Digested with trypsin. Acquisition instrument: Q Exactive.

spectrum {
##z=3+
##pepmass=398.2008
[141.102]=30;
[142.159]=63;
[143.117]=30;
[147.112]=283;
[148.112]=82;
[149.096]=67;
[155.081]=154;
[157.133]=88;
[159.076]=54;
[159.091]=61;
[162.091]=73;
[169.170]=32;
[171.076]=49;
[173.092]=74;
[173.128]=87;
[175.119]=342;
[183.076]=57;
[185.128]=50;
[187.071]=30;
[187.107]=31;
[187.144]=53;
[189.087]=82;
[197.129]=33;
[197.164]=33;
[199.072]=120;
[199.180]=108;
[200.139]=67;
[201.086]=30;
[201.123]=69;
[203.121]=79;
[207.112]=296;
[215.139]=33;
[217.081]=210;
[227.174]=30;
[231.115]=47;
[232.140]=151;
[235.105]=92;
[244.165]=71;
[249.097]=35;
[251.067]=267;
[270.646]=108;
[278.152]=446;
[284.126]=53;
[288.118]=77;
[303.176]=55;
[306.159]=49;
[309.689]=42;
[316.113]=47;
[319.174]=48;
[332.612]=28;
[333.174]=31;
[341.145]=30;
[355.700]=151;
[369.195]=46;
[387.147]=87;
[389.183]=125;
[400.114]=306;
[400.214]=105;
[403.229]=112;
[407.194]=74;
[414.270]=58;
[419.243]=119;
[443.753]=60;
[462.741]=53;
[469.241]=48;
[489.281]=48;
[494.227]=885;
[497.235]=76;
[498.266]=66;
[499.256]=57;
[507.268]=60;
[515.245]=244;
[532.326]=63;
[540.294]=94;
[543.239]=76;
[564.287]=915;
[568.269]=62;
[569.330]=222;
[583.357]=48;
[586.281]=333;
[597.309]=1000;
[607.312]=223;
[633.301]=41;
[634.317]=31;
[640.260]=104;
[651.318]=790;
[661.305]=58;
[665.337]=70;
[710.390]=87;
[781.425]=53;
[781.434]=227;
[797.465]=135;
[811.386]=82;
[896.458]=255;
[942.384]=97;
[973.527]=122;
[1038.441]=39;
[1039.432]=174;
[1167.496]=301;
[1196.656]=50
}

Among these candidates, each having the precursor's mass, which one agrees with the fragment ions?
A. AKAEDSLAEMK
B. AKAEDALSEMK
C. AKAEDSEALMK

B, which is AKAEDALSEMK. b and y ions matched to peaks: 7 for A, 10 for B and 6 for C.

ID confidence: 99%
Interpreted peaks: 147.112 y1+ | 200.139 b2+ | 278.152 y2+ | 316.113 AED internal | 387.147 AEDA internal | 389.183 y3-H2O+ | 400.214 b4+ | 407.194 y3+ | 494.227 y4+ | 497.235 y9++ | 515.245 b5+ | 568.269 b6-H2O+ | 586.281 b6+ | 607.312 y5+